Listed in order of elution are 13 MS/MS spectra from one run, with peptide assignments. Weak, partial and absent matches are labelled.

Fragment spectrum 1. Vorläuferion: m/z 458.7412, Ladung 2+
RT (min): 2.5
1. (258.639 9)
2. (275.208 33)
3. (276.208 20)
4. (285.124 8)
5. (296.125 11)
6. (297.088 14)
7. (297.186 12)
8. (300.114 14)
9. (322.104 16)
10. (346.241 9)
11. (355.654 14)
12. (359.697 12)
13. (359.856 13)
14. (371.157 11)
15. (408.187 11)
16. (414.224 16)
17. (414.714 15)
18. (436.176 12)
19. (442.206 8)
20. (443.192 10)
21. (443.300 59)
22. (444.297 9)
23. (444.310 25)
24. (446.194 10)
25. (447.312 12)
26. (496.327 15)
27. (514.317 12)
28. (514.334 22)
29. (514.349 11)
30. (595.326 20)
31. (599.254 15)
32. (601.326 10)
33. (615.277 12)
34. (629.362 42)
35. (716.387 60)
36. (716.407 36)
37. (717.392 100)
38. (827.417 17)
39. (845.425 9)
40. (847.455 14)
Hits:
1. AESDAPAKK [high]
Calculated mass: 915.4662 Da; Matched intensity: 37%; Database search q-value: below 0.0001; Precursor neutral mass: 915.468 Da
Peak annotations: [(716.387, "y7"), (443.300, "y4"), (629.362, "y6"), (275.208, "y2"), (514.334, "y5"), (827.417, "y8-H2O"), (414.224, "y8-H2O 2+"), (414.714, "y8-NH3 2+"), (371.157, "int SDAP"), (346.241, "y3"), (845.425, "y8")]

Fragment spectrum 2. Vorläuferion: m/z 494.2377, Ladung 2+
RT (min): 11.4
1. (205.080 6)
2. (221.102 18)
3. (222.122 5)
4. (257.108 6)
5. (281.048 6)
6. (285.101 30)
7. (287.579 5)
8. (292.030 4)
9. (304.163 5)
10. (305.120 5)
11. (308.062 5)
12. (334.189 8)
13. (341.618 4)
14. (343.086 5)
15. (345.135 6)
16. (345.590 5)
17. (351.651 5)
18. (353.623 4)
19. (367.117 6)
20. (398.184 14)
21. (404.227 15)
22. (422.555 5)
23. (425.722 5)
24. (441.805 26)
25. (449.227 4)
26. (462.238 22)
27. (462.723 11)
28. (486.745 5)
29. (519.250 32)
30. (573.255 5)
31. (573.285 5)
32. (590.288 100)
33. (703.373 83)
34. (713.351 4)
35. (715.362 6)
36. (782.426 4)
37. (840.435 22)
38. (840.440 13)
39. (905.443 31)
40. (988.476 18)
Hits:
1. HM[Oxidation]AEKEAR [low]
Precursor neutral mass: 986.461 Da
Peak annotations: [(703.373, "y6"), (285.101, "b2"), (462.238, "precursor-CH4SO 2+"), (221.102, "b2-CH4SO"), (398.184, "b7-H2O 2+"), (257.108, "a2")]

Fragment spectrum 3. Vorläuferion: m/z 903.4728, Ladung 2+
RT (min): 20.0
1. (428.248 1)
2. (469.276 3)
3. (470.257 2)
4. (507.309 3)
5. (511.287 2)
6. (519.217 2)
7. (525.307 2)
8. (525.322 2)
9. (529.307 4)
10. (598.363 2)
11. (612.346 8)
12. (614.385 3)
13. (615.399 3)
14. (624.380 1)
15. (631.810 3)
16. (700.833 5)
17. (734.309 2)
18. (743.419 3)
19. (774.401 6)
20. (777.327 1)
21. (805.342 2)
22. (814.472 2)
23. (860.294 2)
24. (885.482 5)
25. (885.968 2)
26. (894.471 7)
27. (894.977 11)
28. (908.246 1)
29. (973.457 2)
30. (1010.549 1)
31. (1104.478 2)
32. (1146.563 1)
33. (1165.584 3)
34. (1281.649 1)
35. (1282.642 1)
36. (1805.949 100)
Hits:
1. KAIDTITAGHADSHQLK [fairly high]
Calculated mass: 1804.9432 Da; Matched intensity: 73%; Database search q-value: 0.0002; Precursor neutral mass: 1804.931 Da
Peak annotations: [(1805.949, "precursor"), (894.977, "precursor-NH3 2+"), (612.346, "y5"), (894.471, "precursor-H2O 2+"), (529.307, "b5"), (743.419, "b7"), (525.307, "y4"), (814.472, "b8"), (511.287, "b5-H2O"), (428.248, "b4"), (1146.563, "y11-H2O"), (1282.642, "b13 M+1"), (1281.649, "b13"), (624.380, "b6-H2O")]

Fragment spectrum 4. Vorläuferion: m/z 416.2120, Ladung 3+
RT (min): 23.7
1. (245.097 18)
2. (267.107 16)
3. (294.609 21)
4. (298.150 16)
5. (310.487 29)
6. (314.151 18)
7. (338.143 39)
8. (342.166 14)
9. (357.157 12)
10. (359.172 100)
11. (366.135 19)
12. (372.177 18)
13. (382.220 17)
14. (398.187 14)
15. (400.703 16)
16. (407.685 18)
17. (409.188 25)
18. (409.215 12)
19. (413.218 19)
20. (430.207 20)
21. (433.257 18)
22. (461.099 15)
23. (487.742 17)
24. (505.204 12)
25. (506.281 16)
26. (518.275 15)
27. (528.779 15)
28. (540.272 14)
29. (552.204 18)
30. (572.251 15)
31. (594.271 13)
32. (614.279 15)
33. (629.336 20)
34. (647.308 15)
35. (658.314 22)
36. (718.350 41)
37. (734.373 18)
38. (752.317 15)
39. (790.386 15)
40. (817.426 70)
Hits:
1. APNFVAEHAYK [fairly high]
Calculated mass: 1245.6142 Da; Matched intensity: 38%; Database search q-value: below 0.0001; Precursor neutral mass: 1245.614 Da
Peak annotations: [(359.172, "int PNF"), (817.426, "y7"), (718.350, "y6"), (338.143, "int AEH"), (430.207, "b4"), (400.703, "y7-NH3 2+"), (647.308, "y5"), (518.275, "y4"), (409.215, "y7 2+")]

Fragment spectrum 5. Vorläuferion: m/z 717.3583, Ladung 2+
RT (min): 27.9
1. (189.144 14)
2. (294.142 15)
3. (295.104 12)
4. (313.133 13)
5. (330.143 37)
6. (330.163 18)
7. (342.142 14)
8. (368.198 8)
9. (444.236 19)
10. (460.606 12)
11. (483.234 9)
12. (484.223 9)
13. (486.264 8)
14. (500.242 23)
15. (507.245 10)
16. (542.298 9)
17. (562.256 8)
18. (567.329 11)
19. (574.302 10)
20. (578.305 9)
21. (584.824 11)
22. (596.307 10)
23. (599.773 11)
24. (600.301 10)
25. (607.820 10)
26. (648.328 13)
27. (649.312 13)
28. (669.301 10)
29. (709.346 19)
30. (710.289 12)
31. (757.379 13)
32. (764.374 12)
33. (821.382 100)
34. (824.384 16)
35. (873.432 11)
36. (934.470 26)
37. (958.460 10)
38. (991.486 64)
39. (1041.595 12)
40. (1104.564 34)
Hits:
1. NSQLGLGDVQM[Oxidation]AGK [fairly high]
Calculated mass: 1432.6980 Da; Matched intensity: 49%; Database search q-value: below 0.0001; Precursor neutral mass: 1432.702 Da
Peak annotations: [(821.382, "y8"), (991.486, "y10"), (330.143, "b3"), (1104.564, "y11"), (934.470, "y9"), (500.242, "b5"), (757.379, "y8-CH4SO"), (764.374, "y7"), (607.820, "y12-H2O 2+"), (596.307, "b6-NH3"), (486.264, "y5-CH4SO")]

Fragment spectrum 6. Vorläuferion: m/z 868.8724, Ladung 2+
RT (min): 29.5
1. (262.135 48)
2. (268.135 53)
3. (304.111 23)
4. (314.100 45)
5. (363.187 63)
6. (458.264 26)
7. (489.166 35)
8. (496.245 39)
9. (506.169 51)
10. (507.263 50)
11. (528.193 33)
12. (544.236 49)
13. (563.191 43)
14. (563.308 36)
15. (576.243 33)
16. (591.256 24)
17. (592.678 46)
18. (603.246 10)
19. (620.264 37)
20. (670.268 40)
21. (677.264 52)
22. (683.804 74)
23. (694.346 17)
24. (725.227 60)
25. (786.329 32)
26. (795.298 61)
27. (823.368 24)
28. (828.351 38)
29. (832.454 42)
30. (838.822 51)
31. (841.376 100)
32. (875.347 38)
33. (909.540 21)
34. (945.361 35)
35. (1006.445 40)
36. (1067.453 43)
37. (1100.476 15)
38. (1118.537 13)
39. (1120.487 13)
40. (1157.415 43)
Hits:
1. SSDTDINYM[Oxidation]MTVTKD [fairly high]
Calculated mass: 1735.7281 Da; Matched intensity: 26%; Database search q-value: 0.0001; Precursor neutral mass: 1735.730 Da
Peak annotations: [(841.376, "y7"), (363.187, "y3"), (506.169, "b5"), (262.135, "y2"), (1157.415, "b10-NH3"), (563.308, "y5"), (823.368, "y7-H2O"), (304.111, "int SDT"), (694.346, "y6"), (1100.476, "y9-H2O")]

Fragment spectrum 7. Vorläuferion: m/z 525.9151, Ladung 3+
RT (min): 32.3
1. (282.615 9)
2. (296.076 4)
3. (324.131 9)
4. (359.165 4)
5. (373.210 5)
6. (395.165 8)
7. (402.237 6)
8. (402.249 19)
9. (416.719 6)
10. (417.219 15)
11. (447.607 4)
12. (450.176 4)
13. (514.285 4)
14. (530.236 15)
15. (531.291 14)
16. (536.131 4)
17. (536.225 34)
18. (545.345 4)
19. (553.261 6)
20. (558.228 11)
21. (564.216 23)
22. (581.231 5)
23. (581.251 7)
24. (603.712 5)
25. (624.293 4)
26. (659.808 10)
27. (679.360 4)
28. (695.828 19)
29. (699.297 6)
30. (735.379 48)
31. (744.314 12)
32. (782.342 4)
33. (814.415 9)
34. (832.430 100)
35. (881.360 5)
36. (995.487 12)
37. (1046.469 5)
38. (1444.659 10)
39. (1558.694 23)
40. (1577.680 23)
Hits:
1. WAADHYPGFEGVAR [high]
Calculated mass: 1574.7266 Da; Matched intensity: 49%; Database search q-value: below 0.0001; Precursor neutral mass: 1574.723 Da
Peak annotations: [(832.430, "y8"), (735.379, "y7"), (402.249, "y4"), (531.291, "y5"), (995.487, "y9"), (744.314, "b6"), (659.808, "y12 2+"), (324.131, "int ADH"), (814.415, "y8-H2O"), (395.165, "int AADH"), (581.251, "b5"), (416.719, "y8 2+"), (624.293, "y11 2+")]

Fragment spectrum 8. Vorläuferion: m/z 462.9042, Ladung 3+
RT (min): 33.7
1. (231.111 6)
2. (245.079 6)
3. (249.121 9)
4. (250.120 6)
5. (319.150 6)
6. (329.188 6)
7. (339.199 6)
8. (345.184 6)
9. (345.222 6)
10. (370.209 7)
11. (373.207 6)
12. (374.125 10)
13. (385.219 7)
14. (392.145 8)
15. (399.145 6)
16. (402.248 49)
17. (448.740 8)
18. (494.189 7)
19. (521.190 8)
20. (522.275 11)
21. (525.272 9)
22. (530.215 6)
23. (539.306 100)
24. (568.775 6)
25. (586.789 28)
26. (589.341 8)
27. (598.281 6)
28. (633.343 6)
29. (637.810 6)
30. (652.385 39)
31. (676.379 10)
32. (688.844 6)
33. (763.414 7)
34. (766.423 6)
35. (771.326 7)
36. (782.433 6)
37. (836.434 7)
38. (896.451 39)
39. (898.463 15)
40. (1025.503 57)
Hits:
1. LTFEDEIHGVAR [high]
Calculated mass: 1385.6939 Da; Matched intensity: 67%; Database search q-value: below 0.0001; Precursor neutral mass: 1385.691 Da
Peak annotations: [(539.306, "y5"), (1025.503, "y9"), (402.248, "y4"), (652.385, "y6"), (896.451, "y8"), (586.789, "y10 2+"), (522.275, "y5-NH3"), (448.740, "y8 2+"), (392.145, "int FED"), (521.190, "int FEDE"), (385.219, "y4-NH3"), (763.414, "y7-H2O"), (245.079, "int ED"), (345.222, "y3")]

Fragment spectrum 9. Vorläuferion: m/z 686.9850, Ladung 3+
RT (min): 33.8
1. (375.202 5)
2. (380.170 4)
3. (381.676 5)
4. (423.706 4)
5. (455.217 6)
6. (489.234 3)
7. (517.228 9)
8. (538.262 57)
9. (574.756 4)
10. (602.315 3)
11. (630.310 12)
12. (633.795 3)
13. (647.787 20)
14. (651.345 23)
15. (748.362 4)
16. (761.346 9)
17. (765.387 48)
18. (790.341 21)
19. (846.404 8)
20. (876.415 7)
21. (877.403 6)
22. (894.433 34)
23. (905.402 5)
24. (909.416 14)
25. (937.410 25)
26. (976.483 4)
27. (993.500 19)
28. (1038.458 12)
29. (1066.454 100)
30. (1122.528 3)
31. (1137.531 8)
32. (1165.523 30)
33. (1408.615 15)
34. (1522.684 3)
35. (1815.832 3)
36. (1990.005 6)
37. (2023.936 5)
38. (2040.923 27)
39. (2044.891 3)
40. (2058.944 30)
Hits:
1. GGQHHIC[Carbamidomethyl]FEVENIYEAR [high]
Calculated mass: 2057.9378 Da; Matched intensity: 87%; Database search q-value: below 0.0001; Precursor neutral mass: 2057.933 Da
Peak annotations: [(1066.454, "b9"), (538.262, "y4"), (765.387, "y6"), (894.433, "y7"), (1165.523, "b10"), (2058.944, "precursor"), (937.410, "b8"), (651.345, "y5"), (790.341, "b7"), (647.787, "b11 2+"), (993.500, "y8"), (1408.615, "b12"), (909.416, "a8"), (1038.458, "a9"), (630.310, "b6"), (761.346, "b13 2+"), (517.228, "b5"), (1137.531, "a10"), (876.415, "y7-H2O"), (877.403, "y7-NH3"), (375.202, "y3"), (380.170, "b4"), (748.362, "y6-NH3"), (574.756, "b10-NH3 2+"), (976.483, "y8-NH3"), (602.315, "a6"), (489.234, "a5"), (1122.528, "y9")]

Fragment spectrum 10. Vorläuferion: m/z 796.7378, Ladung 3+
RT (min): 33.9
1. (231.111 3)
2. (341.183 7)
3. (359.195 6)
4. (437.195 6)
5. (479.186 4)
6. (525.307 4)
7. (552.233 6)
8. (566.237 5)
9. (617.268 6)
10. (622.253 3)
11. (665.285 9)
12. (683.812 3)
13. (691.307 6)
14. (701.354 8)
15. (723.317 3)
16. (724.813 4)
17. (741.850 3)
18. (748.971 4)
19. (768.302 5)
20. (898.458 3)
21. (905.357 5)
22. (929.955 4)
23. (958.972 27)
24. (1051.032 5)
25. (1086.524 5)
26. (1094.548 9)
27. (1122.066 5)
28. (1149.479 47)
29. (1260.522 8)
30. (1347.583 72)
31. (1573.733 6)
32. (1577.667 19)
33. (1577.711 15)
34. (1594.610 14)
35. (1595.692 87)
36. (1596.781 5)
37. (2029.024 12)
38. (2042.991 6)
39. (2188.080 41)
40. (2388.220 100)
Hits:
1. SLSAIALNKDDQFSTHEIAEAK [low]
Precursor neutral mass: 2387.192 Da
Peak annotations: [(2388.220, "precursor"), (2188.080, "y20"), (958.972, "y17 2+"), (1094.548, "y20 2+"), (341.183, "b4-H2O"), (359.195, "b4"), (1051.032, "y19 2+"), (525.307, "b6-H2O"), (898.458, "y8")]

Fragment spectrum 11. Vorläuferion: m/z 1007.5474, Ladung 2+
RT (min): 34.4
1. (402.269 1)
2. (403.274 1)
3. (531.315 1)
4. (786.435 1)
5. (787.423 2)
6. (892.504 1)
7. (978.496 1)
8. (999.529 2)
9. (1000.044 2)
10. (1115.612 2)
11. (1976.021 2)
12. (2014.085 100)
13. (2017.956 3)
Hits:
1. TELVSQLQEGEIREGVVK [fairly high]
Calculated mass: 2013.0742 Da; Matched intensity: 90%; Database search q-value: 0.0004; Precursor neutral mass: 2013.080 Da
Peak annotations: [(2014.085, "precursor"), (1115.612, "y10"), (786.435, "y14 2+"), (402.269, "y4"), (892.504, "y16 2+"), (531.315, "y5")]

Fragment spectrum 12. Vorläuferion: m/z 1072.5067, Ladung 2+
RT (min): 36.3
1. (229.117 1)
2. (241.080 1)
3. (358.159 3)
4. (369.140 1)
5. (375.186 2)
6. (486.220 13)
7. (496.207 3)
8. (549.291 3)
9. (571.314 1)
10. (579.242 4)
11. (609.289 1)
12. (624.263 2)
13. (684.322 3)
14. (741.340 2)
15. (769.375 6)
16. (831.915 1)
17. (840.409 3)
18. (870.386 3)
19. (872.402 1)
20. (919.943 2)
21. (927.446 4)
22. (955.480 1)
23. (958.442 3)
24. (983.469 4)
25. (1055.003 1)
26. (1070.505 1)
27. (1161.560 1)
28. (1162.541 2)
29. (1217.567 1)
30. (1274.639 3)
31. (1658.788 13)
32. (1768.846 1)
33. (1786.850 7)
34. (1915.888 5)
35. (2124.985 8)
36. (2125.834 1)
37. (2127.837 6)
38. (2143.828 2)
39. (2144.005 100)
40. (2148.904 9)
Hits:
1. VEEQPTGELSFSAGYSSIDK [high]
Calculated mass: 2142.9957 Da; Matched intensity: 79%; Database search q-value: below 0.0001; Precursor neutral mass: 2142.999 Da
Peak annotations: [(2144.005, "precursor"), (1658.788, "y16"), (486.220, "b4"), (1786.850, "y17"), (769.375, "y7"), (1915.888, "y18"), (927.446, "y9"), (983.469, "b9"), (1274.639, "y12"), (549.291, "y5"), (870.386, "b8"), (684.322, "b6"), (840.409, "y8"), (358.159, "b3"), (958.442, "y18 2+"), (741.340, "b7"), (1161.560, "y11"), (1768.846, "y17-H2O"), (1070.505, "b10"), (229.117, "b2"), (1217.567, "b11"), (955.480, "a9")]

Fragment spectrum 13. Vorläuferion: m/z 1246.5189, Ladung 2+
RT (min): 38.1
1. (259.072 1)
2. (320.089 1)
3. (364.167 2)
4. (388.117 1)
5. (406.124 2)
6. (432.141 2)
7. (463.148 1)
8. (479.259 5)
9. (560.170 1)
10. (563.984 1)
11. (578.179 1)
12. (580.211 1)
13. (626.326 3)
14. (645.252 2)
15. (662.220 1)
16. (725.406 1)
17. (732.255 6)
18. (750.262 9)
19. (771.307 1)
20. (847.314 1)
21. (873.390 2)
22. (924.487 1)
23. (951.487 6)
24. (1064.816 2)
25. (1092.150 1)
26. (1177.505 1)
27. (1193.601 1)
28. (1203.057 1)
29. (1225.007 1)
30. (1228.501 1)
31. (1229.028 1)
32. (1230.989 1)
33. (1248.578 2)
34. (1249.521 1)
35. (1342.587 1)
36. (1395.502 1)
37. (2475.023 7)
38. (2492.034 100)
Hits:
1. EEM[Oxidation]GDTAPSMEEAM[Oxidation]PEVFGQFK [low]
2. EEM[Oxidation]GDTAPSM[Oxidation]EEAMPEVFGQFK [very low]
Precursor neutral mass: 2491.023 Da
Peak annotations (top candidate): [(2492.034, "precursor"), (750.262, "b7"), (951.487, "y8"), (732.255, "b7-H2O"), (479.259, "y4"), (626.326, "y5"), (406.124, "b3"), (645.252, "int PSMEEA"), (320.089, "int M[Oxidation]GD"), (560.170, "b5-H2O"), (847.314, "b8"), (578.179, "b5"), (388.117, "b3-H2O"), (463.148, "b4"), (725.406, "y6")]

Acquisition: The biological source of the sample is Caulobacter vibrioides NA1000. Experimental condition: strain: NA1000; material: whole cells. Digestion was done with trypsin. Acquired on timsTOF Pro.